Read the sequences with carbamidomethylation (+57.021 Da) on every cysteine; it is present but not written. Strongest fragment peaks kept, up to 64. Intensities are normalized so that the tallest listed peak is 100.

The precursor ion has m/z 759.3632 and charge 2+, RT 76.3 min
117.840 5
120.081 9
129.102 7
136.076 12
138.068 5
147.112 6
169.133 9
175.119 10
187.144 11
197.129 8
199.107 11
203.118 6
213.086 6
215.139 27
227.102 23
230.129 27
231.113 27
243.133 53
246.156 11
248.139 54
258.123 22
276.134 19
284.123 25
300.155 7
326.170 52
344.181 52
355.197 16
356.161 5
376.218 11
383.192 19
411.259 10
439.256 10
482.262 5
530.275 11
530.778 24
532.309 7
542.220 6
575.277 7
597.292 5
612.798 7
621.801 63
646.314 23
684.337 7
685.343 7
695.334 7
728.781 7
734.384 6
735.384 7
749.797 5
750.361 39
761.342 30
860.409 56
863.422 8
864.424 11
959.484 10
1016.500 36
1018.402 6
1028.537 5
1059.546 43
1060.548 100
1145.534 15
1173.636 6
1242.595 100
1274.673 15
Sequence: QFPEGVVDAAEEAR
Est. probability: 0.99
Other candidates: n/a
Modifications: none
Elemental formula: C65H100N18O24
Precursor mass error: -2.6 ppm
Share of listed intensity explained: 48%
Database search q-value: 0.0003
Precursor neutral mass: 1516.712 Da
Residues the ladder does not order: A10-E12
Peak assignments: 120.081: immonium F; 175.119: y1; 199.107: PE-CO internal; 227.102: PE internal; 246.156: y2; 248.139: a2; 258.123: b2-H2O; 276.134: b2; 284.123: PEG internal; 356.161: b3-NH3; 383.192: PEGV internal; 482.262: PEGVV internal; 542.220: b5-NH3; 575.277: y5; 612.798: y12-H2O 2+; 621.801: y12 2+; 646.314: y6; 695.334: y13 2+; 750.361: p-H2O 2+; 761.342: y7; 860.409: y8; 959.484: y9; 1016.500: y10; 1145.534: y11; 1242.595: y12

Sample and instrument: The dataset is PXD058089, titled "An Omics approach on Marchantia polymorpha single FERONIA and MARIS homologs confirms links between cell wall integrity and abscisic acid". The sample was taken from Marchantia polymorpha. Sample details: run type: fraction series; material: thallus with rhizoids; pooled conditions: Tak-1, Tak-2, Mpfer-1, Mpmri-1; extract: strong cation exchange fractionation; fraction: SCX fraction 5. The protein sample was treated with trypsin for digestion. These are HCD spectra acquired on Q Exactive Plus.